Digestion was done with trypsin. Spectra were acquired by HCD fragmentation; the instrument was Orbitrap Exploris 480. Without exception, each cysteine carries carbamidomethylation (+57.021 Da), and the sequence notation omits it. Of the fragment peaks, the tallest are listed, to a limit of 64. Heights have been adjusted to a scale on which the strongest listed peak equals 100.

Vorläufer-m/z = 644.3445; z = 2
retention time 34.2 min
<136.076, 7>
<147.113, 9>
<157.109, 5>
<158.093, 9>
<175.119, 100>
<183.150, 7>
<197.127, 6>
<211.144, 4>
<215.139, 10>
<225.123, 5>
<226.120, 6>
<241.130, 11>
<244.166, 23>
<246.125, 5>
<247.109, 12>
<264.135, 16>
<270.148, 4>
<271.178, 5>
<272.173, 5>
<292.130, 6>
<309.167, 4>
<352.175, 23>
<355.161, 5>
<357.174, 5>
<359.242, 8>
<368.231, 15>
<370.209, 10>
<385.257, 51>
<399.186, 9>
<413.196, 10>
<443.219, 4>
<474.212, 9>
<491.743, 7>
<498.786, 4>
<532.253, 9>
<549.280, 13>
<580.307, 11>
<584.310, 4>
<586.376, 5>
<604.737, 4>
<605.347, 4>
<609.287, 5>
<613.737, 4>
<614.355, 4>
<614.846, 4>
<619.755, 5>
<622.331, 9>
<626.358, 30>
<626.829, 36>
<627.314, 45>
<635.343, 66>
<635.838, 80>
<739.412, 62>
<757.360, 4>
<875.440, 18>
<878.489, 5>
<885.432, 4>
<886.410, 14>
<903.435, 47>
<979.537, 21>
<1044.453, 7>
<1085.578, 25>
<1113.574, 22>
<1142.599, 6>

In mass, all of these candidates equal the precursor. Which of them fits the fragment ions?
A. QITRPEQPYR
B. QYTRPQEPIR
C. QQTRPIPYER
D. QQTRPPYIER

Candidate B.

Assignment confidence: 99%
Peak assignments: {"Imm-Y": 136.076, "y1-H2O": 157.109, "y1-NH3": 158.093, "y1": 175.119, "int(PI-CO)": 183.150, "int(PI)": 211.144, "int(PQ)": 226.120, "a2": 264.135, "y2-NH3": 271.178, "b2": 292.130, "int(PQE)": 355.161, "y3-NH3": 368.231, "y6²⁺": 370.209, "y3": 385.257, "b7-H2O²⁺": 443.219, "b8-H2O²⁺": 491.743, "y8²⁺": 498.786, "b4-NH3": 532.253, "b4": 549.280, "parent-H2O²⁺": 635.343, "parent-NH3²⁺": 635.838, "y6": 739.412, "b6-NH3": 757.360, "a7": 875.440, "y7-NH3": 878.489, "b7-H2O": 885.432, "b7-NH3": 886.410, "b7": 903.435, "y8-NH3": 979.537, "a9": 1085.578, "b9": 1113.574, "y9-NH3": 1142.599}